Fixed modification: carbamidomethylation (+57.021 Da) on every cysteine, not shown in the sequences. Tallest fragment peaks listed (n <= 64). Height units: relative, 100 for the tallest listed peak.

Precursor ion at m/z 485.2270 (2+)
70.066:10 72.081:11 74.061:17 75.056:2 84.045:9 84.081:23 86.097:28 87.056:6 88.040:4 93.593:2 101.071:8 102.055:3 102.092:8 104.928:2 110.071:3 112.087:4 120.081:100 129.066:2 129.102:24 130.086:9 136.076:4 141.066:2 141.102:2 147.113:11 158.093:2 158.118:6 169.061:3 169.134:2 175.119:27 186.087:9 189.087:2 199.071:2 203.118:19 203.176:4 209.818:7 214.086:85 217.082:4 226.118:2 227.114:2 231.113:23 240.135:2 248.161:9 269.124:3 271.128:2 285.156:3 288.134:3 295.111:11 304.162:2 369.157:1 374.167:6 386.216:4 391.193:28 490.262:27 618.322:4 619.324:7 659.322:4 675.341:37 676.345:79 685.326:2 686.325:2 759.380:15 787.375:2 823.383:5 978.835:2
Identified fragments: y1 175.119; y2 304.162; y3 391.193; y4 490.262; y5 618.322; y6 675.341; b2 295.111; y1-NH3 158.093; y3-NH3 374.167; b2-CH4SO 231.113; b3-CH4SO 288.134; internal-GQV 285.156; V immonium 72.081; E-H2O immonium 84.045; Q immonium 101.071; E immonium 102.055; R-NH3 immonium 112.087; F immonium 120.081
Sequence: FM(ox)GQVSER, firm, 99%
Modified residues: oxidation on M2; Molecular formula: C40H64N12O14S; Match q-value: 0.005; Order taken from the database: F1-M2

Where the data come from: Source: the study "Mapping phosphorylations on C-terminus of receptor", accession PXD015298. Species of origin: Spodoptera frugiperda. Proteins were proteolysed with trypsin. Instrument = Q Exactive HF. Where isotope peaks gave a fragment's charge, it was converted to its singly charged m/z.